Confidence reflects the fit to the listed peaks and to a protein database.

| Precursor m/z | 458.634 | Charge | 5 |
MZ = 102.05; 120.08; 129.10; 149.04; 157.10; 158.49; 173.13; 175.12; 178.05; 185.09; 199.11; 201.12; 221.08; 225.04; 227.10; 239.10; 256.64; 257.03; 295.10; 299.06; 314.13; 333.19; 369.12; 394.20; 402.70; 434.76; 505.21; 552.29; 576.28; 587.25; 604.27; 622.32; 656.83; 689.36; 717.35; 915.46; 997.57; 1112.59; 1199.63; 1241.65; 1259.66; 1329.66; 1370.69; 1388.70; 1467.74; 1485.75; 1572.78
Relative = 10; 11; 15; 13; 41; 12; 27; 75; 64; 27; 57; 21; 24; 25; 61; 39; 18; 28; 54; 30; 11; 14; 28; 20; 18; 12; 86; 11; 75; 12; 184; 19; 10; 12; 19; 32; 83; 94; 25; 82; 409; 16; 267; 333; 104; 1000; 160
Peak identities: [(175.12, "y1"), (434.76, "y7²⁺"), (997.57, "y8"), (333.19, "y8³⁺"), (1112.59, "y9"), (1259.66, "y10"), (1388.70, "y11"), (1485.75, "y12"), (1572.78, "y13"), (505.21, "b4"), (604.27, "b5"), (717.35, "b6"), (402.70, "b7²⁺"), (1241.65, "y10-H2O"), (1370.69, "y11-H2O"), (1467.74, "y12-H2O"), (587.25, "b5-NH3"), (576.28, "a5"), (157.10, "internal SP-CO"), (173.13, "internal IS-CO"), (185.09, "internal SP"), (199.11, "internal PE-CO"), (201.12, "internal IS"), (227.10, "internal PE"), (314.13, "internal SPE"), (102.05, "immonium E"), (120.08, "immonium F")]
ID: M[Oxidation]KNDVISPEFDENGRPLRR
Probability: 0.99
Runners-up: -
Mods: oxidation on M1
Formula: C96H157N31O32S
Monoisotopic mass: 2288.1332 Da
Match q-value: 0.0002
Source protein: tRNA (guanine-N(7)-)-methyltransferase (trmB, P0A8I6)
Observed mass: 2288.134 Da

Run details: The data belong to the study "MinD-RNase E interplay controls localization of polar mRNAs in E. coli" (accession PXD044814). Derived from Escherichia coli. Cleavage enzyme: trypsin. The peptides were measured on Q Exactive Plus. The peak lists were processed by MaxQuant, which moves fragments of known charge to their 1+ m/z.